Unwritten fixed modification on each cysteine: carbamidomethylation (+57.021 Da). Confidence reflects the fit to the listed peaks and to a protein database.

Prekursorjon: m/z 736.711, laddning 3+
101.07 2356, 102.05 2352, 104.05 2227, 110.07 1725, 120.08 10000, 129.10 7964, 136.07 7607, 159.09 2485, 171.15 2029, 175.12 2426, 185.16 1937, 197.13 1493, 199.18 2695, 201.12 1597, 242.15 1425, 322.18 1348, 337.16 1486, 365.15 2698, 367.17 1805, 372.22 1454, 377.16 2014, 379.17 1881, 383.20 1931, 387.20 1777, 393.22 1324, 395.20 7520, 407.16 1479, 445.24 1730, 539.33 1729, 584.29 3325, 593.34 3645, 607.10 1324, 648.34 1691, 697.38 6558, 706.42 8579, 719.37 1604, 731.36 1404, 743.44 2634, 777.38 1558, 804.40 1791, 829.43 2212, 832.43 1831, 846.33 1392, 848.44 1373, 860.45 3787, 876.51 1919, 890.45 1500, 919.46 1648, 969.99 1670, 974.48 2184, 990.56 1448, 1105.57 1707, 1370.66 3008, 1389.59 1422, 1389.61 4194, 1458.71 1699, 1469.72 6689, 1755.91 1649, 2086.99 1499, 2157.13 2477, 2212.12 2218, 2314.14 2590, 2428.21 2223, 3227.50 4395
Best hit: RGPCIIYNEDNGIIK(lac)AFR (likely)
Peak identities: immonium E = 102.05; immonium F = 120.08; immonium Y = 136.07; y_1 = 175.12; y_2 = 322.18; y_3 = 393.22; b_5 = 584.29; y_4 = 593.34; b_6 = 697.38; y_5 = 706.42; y_13-17^2+ = 804.40; b_7 = 860.45; y_7 = 876.51; b_8 = 974.48; y_8 = 990.56; y_9 = 1105.57; b_12 = 1389.61

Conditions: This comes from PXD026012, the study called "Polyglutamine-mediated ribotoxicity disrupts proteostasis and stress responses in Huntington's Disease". The study covers Homo sapiens and Mus musculus. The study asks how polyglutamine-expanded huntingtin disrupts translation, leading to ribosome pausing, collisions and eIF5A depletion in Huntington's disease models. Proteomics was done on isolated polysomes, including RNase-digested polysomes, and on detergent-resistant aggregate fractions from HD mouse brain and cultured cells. The digest was prepared with trypsin. Processing: isotope clusters collapsed and converted to charge 1; other peaks left as measured.